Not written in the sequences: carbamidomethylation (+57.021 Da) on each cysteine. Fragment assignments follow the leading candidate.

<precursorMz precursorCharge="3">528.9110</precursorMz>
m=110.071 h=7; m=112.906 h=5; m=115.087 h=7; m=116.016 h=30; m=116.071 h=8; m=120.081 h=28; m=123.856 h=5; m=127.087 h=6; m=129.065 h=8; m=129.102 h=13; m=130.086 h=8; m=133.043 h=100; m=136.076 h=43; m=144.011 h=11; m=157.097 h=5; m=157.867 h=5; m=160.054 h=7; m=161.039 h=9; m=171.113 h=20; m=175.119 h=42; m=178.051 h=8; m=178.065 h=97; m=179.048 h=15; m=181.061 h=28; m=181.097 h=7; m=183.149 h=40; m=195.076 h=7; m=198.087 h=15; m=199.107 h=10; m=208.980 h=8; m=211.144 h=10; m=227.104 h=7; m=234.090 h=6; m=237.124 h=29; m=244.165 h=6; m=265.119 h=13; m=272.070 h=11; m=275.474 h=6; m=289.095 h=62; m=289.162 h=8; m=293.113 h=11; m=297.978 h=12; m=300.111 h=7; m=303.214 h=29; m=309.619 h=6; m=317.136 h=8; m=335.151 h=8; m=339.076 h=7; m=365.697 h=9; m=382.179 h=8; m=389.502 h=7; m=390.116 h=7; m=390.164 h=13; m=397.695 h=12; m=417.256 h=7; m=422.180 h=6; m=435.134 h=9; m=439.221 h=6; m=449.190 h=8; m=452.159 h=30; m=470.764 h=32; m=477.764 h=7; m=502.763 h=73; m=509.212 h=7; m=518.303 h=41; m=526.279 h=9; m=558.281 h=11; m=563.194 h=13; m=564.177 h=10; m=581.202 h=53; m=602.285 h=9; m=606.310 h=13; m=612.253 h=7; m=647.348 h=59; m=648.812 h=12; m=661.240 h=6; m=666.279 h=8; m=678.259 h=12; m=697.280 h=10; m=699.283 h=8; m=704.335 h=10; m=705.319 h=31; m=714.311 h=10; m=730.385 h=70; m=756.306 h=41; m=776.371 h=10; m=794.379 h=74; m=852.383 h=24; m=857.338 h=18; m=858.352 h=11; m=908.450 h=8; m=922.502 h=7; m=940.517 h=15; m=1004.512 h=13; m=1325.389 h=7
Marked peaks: 303.214: y_2+ +RK, 417.256: y_3+ +N, 518.303: y_4+ +T, 647.348: y_5+ +E, 794.379: y_6+ +M(ox), 397.695: y_6++, 1004.512: y_8+ +PI, 502.763: y_8++, 648.812: y_10++ +YE, 289.095: b_2+ +CQ, 452.159: b_3+ +Y, 581.202: b_4+ +E, 678.259: b_5+ +P, 129.102: y_1-H2O+, 130.086: y_1-NH3+, 730.385: y_6-CH4SO+, 776.371: y_6-H2O+, 365.697: y_6-CH4SO++, 940.517: y_8-CH4SO+, 470.764: y_8-CH4SO++, 558.281: y_9-H2O++, 704.335: y_11-NH3++, 272.070: b_2-NH3+, 435.134: b_3-NH3+, 563.194: b_4-H2O+, 564.177: b_4-NH3+, 133.043: a_1+, 183.149: int PI-CO, 199.107: int EP-CO, 211.144: int PI, 227.104: int EP, 265.119: int YE-CO, 293.113: int YE, 390.164: int YEP, 136.076: imm(Y)
Call: CQYEPIM(ox)ETNRK
Assignment confidence: firm, 99%
Mods: oxidation on M7
Molecular formula: C65H105N19O23S2
Calculated mass: 1583.7072 Da
Share of listed intensity explained: 55%
Cleavages seen: 9 of 11
Observed mass: 1583.711 Da
Residues the ladder does not order: C1-Q2, R11-K12

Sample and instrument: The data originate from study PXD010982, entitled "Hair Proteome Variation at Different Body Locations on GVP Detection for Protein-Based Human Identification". organism=Homo sapiens. The sample: material: hair. Enzymatic digestion was performed using trypsin. The mass spectrometer used was Q Exactive, with HCD as the fragmentation method.